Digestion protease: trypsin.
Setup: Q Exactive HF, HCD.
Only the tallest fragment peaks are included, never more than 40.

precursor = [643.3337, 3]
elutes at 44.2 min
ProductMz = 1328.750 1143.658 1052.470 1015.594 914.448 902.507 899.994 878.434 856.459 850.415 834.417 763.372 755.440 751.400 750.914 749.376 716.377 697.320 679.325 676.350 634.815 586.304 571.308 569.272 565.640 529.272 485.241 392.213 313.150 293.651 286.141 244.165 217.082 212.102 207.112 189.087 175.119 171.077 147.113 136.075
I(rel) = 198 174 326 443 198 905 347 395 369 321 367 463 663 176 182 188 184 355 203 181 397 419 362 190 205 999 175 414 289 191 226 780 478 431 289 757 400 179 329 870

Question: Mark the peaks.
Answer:
- y1 +K, 147.11
- y4 +SGT, 392.21
- y5 +H, 529.27
- y7 +IL, 755.44
- y8 +F, 902.51
- y9 +L, 1015.59
- y10 +Q, 1143.66
- y12 +GQ, 1328.75
- y14++ +TA, 750.91
- y16++ +PN, 856.46
- y16+++, 571.31
- b2 +SE, 217.08
- a2, 189.09
- a3, 286.14
- int. PN, 212.10
- int. PNT, 313.15
- int. PNTAGQ, 569.27

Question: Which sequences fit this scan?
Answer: SEPNTAGQQLFILHSGTK
How sure: 99%